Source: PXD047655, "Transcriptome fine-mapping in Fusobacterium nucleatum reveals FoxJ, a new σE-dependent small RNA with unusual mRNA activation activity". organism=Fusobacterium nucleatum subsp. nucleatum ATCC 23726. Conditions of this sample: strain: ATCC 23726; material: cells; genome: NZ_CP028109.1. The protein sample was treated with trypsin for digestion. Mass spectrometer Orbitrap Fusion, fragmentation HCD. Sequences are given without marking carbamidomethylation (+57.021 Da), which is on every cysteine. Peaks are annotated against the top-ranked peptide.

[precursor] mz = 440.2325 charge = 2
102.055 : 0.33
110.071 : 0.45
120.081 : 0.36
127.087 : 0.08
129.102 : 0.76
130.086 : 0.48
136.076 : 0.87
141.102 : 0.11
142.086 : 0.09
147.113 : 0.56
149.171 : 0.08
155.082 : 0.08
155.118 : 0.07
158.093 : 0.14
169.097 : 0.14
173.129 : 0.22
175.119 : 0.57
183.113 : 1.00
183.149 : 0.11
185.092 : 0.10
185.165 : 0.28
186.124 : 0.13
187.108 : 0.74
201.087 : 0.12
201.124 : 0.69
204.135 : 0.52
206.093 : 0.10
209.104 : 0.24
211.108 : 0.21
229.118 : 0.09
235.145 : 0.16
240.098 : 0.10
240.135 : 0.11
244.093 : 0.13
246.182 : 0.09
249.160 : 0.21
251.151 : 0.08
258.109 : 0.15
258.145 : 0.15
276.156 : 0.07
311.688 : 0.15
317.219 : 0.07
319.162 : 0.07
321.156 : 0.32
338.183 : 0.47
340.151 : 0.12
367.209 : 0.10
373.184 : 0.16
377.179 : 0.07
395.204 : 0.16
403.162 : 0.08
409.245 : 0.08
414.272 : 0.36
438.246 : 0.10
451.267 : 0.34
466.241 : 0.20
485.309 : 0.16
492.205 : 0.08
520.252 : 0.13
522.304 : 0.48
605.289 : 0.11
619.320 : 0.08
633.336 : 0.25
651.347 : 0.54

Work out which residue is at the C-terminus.
That is arginine (R).

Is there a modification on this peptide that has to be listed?
No reportable modification.

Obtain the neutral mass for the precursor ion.
A neutral mass of 878.450 Da follows from (m/z − 1.00728) × 2.

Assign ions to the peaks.
y1 +R 175.119 | y2 +Y 338.183 | y3 +L 451.267 | y4 +A 522.304 | y5 +E 651.347 | b2 +EV 229.118 | y1-NH3 158.093 | y2-NH3 321.156 | y5-H2O 633.336 | b2-H2O 211.108 | b3-H2O 340.151 | a1 102.055 | a2 201.124 | imm(Y) 136.076

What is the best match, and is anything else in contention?
EVEALYR (secure, 99%)

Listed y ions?
y1, y2, y3, y4 and y5.

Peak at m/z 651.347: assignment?
m/z: 651.347 | Ion: y5 | Description: the last 5 residues (EALYR), charge 1+